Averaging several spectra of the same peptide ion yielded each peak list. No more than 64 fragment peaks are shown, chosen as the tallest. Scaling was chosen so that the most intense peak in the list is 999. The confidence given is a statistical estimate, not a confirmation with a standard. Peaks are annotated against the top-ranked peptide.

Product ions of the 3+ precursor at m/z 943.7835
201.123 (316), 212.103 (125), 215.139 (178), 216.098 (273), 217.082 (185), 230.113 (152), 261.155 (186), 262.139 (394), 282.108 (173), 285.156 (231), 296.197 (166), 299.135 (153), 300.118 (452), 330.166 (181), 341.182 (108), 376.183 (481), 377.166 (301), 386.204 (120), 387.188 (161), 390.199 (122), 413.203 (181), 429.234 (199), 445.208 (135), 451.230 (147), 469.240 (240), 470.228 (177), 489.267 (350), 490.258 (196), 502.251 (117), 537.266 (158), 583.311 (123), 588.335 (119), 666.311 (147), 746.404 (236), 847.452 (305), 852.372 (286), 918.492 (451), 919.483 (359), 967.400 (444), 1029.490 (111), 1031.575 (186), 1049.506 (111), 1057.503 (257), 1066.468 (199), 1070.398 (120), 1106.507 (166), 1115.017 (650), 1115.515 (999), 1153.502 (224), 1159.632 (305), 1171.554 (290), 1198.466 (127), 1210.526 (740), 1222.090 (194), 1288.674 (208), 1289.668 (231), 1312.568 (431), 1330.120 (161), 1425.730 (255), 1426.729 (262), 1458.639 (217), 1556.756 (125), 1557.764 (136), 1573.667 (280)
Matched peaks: 262.139 = y2 | 376.183 = y3 | 489.267 = y4 | 588.335 = y5 | 746.404 = y7 | 847.452 = y8 | 918.492 = y9 | 1031.575 = y10 | 1159.632 = y12 | 1288.674 = y13 | 1425.730 = y14 | 1057.503 = y20 2+ | 1115.017 = y21 2+ | 1171.554 = y22 2+ | 1222.090 = y23 2+ | 1330.120 = y25 2+ | 387.188 = b4 | 1106.507 = y21-NH3 2+ | 470.228 = b5-H2O | 583.311 = b6-H2O | 212.103 = internal ATG-H2O | 230.113 = internal ATG | 330.166 = internal TLN[Deamidated] | 919.483 = y9 M+1 | 1115.515 = y21 2+ M+1 | 1289.668 = y13 M+1 | 1426.729 = y14 M+1
ID: AVN[Deamidated]TTLN[Deamidated]GGEQWMHEGAIATGTVINDK
Confidence: firm, 99%
PTMs: deamidation on N3 and deamidation on N7; Elemental formula: C120H189N33O44S; Matched intensity: 49%; Protein: Antigen 43 (flu, P39180); Position in protein: 146-172; Protein's organism: Escherichia coli

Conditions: Sample species: Escherichia coli. Fragmentation type: HCD.